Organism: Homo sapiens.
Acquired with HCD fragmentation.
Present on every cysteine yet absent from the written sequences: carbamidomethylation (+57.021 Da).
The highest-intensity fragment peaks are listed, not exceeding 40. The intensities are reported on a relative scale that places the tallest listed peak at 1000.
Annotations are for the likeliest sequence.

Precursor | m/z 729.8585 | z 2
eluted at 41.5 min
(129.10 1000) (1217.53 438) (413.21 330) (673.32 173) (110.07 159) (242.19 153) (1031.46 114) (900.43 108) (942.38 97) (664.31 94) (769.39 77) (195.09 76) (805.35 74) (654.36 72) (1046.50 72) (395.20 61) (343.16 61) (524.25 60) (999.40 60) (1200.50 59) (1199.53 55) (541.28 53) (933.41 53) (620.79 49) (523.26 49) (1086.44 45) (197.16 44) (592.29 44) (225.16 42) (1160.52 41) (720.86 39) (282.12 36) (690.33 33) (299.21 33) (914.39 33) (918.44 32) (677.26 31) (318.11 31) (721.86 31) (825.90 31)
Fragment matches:
  413.21 y4
  541.28 y5
  654.36 y6
  769.39 y7
  900.43 y8
  1031.46 y9
  1160.52 y10
  1217.53 y11
  673.32 y12 2+
  242.19 b2
  299.21 b3
  690.33 b6
  805.35 b7
  918.44 b8
  1046.50 b9
  592.29 b10 2+
  620.79 b11 2+
  664.31 b12 2+
  395.20 y4-H2O
  523.26 y5-H2O
  524.25 y5-NH3
  1199.53 y11-H2O
  1200.50 y11-NH3
  225.16 b2-NH3
  720.86 p-H2O 2+
  195.09 int. HG
  282.12 int. HGS
  318.11 int. GEM
  110.07 imm(H)
Candidate: LKGEMMDLQHGSL, 99%
Mods: none
Chemical formula: C61H103N17O20S2
Monoisotopic mass: 1457.7007 Da
Cleavages seen: 12 of 12
Measured neutral mass: 1457.702 Da